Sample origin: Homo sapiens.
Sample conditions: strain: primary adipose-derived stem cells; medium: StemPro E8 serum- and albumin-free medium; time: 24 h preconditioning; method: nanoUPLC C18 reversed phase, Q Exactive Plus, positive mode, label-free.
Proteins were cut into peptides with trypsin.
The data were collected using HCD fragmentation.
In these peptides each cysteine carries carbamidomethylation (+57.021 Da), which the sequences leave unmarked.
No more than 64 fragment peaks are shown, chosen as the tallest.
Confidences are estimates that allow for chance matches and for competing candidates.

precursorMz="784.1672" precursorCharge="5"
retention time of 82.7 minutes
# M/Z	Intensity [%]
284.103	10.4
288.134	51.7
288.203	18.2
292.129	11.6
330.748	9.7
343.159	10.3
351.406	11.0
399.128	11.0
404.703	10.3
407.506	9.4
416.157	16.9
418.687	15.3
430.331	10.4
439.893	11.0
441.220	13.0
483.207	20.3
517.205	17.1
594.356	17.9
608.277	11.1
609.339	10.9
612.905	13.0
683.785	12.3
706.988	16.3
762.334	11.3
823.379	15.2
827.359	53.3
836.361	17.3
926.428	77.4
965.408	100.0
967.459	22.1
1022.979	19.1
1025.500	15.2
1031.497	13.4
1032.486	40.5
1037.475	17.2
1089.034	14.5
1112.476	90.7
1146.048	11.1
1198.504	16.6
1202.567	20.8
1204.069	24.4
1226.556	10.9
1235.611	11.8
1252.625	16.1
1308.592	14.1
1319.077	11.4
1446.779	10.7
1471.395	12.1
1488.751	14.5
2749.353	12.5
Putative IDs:
* AQAHAENNEFITWNDIQACVDHVNLVVQEEHER isolated at M+1 (prob. 90%)
PTMs: only the fixed ones; Elemental formula: C167H251N51O57S; Cleavages seen: 13 of 32; Protein match: Ras GTPase-activating-like protein IQGAP1 (IQGAP1, P46940); Location: 506-538; Organism: Homo sapiens; Observed mass: 3915.800 Da (M+1 peak); Residues whose order the peaks leave open: A1-E6, I11-W13, N14-I16, A18-D21, H22-V23, N24-L25, Q28-E30, H31-R33
Peak identities: y(3) = 441.220; y(6) = 827.359; y(7) = 926.428; y(8) = 1025.500; y(10) = 1252.625; y(12) = 1488.751; y(16)++ = 967.459; y(17)++ = 1031.497; y(20)++ = 1202.567; b(6) = 608.277; b(8) = 836.361; b(8)++ = 418.687; b(9) = 965.408; b(9)++ = 483.207; b(10) = 1112.476; y(10)-NH3 = 1235.611; y(17)-NH3++ = 1022.979; b(12)-H2O = 1308.592; TW internal = 288.134; NDI internal = 343.159; WND internal = 416.157; TWND internal = 517.205